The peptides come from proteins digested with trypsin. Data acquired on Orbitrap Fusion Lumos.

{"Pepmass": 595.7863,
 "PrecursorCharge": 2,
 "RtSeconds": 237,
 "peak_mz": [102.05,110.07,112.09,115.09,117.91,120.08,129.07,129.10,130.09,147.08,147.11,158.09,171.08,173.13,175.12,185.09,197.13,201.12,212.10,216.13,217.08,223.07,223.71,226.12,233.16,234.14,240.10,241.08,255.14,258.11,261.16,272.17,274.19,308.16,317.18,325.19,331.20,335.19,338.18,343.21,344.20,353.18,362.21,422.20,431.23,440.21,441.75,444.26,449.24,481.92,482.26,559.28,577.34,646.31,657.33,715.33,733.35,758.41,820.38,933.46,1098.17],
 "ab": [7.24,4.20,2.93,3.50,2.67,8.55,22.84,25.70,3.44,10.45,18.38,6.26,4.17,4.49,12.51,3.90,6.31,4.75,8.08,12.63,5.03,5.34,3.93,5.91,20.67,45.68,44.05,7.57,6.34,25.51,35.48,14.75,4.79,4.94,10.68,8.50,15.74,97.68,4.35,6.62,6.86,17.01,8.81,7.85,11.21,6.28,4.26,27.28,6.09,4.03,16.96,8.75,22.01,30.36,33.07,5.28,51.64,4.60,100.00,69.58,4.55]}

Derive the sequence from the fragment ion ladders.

Since the precursor at m/z 595.7863 has charge 2+, its neutral mass is 1189.558 Da.

y-ion ladder, read starting at the C-terminus, from H2O plus a proton (19.018):
y1 175.12: +156.10 = R
y2 272.17: +97.05 = P
y3 343.21: +71.04 = A
y4 444.26: +101.05 = T
y5 559.28: +115.02 = D
y6 646.31: +87.03 = S
y7 733.35: +87.04 = S
y8 820.38: +87.03 = S
y9 933.46: +113.08 = L/I
From the end of the y ladder to the whole peptide (MH+): 257.11 = a mass that would fit A + W, or E + Q

Sequence with mass gaps: {257.11}LSSSDTAPR. Read L as L or I.

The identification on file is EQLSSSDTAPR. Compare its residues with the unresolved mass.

The gap of 257.11 is EQ, calculated 257.101.
Whole peptide: calculated 1189.557 Da, measured 1189.558.

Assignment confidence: secure
Peak annotations: y1 175.12, y2 272.17, y3 343.21, y4 444.26, y5 559.28, y6 646.31, y7 733.35, y8 820.38, y9 933.46, b2 258.11, y1-NH3 158.09, y2-NH3 255.14, y7-H2O 715.33, b2-H2O 240.10, b2-NH3 241.08, b3-H2O 353.18, b4-H2O 440.21, a1 102.05, internal-LS-CO 173.13, internal-LS 201.12, internal-DT 217.08, imm. R-NH3 112.09